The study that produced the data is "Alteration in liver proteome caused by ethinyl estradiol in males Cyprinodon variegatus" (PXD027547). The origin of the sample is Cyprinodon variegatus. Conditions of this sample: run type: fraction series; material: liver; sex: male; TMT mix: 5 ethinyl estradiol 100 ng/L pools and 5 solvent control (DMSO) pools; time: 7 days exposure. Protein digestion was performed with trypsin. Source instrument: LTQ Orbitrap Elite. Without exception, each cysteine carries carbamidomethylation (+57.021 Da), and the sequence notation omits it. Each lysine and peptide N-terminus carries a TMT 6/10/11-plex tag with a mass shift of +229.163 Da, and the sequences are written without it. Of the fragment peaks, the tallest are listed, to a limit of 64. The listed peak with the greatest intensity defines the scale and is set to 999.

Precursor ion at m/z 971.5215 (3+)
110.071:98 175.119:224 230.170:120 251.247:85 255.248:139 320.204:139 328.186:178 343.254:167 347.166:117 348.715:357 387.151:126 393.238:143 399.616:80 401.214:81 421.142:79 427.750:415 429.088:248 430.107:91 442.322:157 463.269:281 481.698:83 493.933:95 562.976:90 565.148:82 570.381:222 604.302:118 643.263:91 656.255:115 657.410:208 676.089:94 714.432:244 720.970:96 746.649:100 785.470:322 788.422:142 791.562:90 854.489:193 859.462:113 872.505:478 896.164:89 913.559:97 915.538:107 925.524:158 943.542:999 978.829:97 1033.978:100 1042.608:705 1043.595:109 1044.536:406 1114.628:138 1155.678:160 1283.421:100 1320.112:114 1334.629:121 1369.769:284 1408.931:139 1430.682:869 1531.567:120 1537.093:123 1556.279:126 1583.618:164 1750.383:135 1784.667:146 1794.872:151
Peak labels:
mz,ion
175.119,y1
230.170,tag ion
328.186,int IVD
343.254,b1
347.166,y3
387.151,int PSSD
442.322,b2
570.381,b3
604.302,y6
657.410,b4
714.432,b5
785.470,b6
788.422,y8
854.489,b7-H2O
859.462,y9
872.505,b7
915.538,a8
925.524,b8-H2O
943.542,b8
1042.608,b9
1044.536,y11
1155.678,b10
1430.682,y15
Ranking:
1) LVQSGASAVIVDLPSSDGQALAGSLGDR [0.99]
Modifications: only the fixed ones | Elemental formula: C121[13C]4H211N34[15N]O44 | Theoretical neutral mass: 2911.5454 Da | Precursor mass error: -0.9 ppm | Intensity explained: 54% | Backbone bonds with an ion: 17 of 27 | Precursor neutral mass: 2911.543 Da | Order not shown by the fragments: V11-L13, P14-D17, G18-Q19, L21-A22, G23-L25, G26-D27